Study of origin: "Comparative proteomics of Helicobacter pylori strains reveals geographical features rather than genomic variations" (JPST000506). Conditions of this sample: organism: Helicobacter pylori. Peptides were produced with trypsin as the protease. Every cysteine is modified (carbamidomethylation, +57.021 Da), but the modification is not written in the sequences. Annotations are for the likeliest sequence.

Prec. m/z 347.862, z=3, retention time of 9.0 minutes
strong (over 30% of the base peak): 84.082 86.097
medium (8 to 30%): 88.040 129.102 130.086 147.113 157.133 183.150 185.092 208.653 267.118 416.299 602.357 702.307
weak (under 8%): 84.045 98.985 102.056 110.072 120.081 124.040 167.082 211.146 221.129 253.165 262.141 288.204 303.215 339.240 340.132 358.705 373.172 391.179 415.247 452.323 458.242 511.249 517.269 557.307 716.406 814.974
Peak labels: 147.113 y1, 303.215 y2, 416.299 y3, 208.653 y3(2+), 602.357 y5, 716.406 y6, 358.705 y6(2+), 415.247 y7(2+), 511.249 b5, 129.102 y1-18, 130.086 y1-17, 88.040 a1, 185.092 a2, 183.150 int(PL-28), 211.146 int(PL), 84.082 Imm-K-17, 86.097 Imm-L/I
Possible peptides:
* DPLNADLRK (very high)
Cleavages seen: 7 of 8; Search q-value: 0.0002; From protein: Bifunctional protein HldE (hldE, O25529); Protein positions: 117-125; Stretches of unproven order: D1-P2